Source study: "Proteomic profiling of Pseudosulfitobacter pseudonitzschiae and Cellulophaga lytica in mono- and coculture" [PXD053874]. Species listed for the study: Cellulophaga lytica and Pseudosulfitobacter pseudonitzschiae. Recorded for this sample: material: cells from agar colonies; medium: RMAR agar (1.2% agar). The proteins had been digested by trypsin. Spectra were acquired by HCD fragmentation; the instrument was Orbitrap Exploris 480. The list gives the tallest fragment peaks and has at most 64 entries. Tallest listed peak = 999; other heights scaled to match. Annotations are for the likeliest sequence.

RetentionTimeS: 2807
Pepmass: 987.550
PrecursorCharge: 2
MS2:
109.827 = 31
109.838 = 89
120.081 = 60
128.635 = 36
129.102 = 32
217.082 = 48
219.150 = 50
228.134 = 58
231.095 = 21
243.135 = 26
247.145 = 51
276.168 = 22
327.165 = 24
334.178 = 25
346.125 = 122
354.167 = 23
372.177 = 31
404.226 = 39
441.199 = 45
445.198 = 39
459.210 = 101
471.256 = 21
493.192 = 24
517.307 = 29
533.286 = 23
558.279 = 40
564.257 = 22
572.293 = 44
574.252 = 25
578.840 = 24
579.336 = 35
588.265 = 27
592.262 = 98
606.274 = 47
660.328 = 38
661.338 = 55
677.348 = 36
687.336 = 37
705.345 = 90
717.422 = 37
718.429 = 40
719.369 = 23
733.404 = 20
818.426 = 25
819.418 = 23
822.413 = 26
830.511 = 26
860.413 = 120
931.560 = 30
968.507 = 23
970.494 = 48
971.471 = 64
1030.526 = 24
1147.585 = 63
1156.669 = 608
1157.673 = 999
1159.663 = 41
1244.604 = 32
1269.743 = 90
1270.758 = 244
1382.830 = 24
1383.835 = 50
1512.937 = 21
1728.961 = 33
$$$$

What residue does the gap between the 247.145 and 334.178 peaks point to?
Delta = 87.033; match: serine (S) (residue mass 87.032).

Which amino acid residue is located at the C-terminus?
Arginine, i.e. R.

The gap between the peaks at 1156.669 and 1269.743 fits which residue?
gap=113.074; residue=leucine or isoleucine (L/I); residue mass=113.084

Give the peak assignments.
120.081 (F immonium), 219.150 (a(2)), 247.145 (b(2)), 276.168 (y(2)), 327.165 (internal-PQT), 334.178 (b(3)), 346.125 (internal-SEE), 354.167 (internal-EEI-H2O), 372.177 (internal-EEI), 404.226 (y(3)), 459.210 (internal-SEEI), 517.307 (y(4)), 574.252 (b(5)-H2O), 578.840 (y(10)^2+), 592.262 (b(5)), 677.348 (a(6)), 687.336 (b(6)-H2O), 705.345 (b(6)), 717.422 (y(6)), 818.426 (b(7)), 830.511 (y(7)), 931.560 (y(8)), 1156.669 (y(10)), 1269.743 (y(11)), 1382.830 (y(12))

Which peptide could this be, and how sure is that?
FVSEEILPQTLSLLQTR (secure)

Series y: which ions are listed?
y2, y3, y4, y6, y7, y8, y10, y11 and y12.

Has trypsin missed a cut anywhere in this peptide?
Missed cleavages: none.

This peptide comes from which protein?
Glycine dehydrogenase (decarboxylating) (gcvP, F0RED0, Cellulophaga lytica), residues 170 to 186.

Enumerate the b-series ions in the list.
b2, b3, b5, b6 and b7.